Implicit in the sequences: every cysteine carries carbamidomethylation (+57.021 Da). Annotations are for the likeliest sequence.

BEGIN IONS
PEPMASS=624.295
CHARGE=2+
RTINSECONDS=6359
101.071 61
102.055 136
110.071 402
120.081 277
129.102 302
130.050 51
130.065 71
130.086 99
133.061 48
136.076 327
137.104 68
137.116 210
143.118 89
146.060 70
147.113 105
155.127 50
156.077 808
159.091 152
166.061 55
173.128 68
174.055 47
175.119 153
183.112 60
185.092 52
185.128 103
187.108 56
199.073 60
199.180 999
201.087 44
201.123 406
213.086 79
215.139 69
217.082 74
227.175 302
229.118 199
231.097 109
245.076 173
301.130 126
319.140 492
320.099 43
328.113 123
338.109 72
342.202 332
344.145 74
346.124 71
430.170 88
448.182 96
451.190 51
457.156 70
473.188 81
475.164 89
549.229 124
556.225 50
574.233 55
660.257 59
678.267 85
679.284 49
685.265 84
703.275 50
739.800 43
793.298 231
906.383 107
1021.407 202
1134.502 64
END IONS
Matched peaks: 156.077 = y1 +H, 319.140 = y2 +Y, 448.182 = y3 +E, 549.229 = y4 +T, 678.267 = y5 +E, 793.298 = y6 +D, 906.383 = y7 +I, 1021.407 = y8 +D, 1134.502 = y9 +L, 227.175 = b2 +LL, 342.202 = b3 +D, 301.130 = y2-H2O, 430.170 = y3-H2O, 660.257 = y5-H2O, 199.180 = a2, 201.123 = LD-CO internal, 213.086 = ET-H2O internal, 217.082 = DE-CO internal, 229.118 = LD internal, 231.097 = ET internal, 245.076 = DE internal, 328.113 = DET-H2O internal, 344.145 = DID internal, 346.124 = DET internal, 473.188 = DIDE internal, 475.164 = DETE internal, 102.055 = immonium E, 110.071 = immonium H, 136.076 = immonium Y
Rank 1: LLDIDETEYH
Est. probability: 0.99
Modified residues: none
Molecular formula: C55H82N12O21
Explained intensity: 68%
Source protein: Receptor tyrosine-protein kinase erbB-2 (ERBB2, P04626)
Location: 869-878
Neutral mass: 1246.575 Da

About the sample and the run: The sample was prepared from Homo sapiens. Experimental condition: material: breast tumour tissue (FFPE) spiked with super-SILAC mix. Spectra were acquired by HCD fragmentation.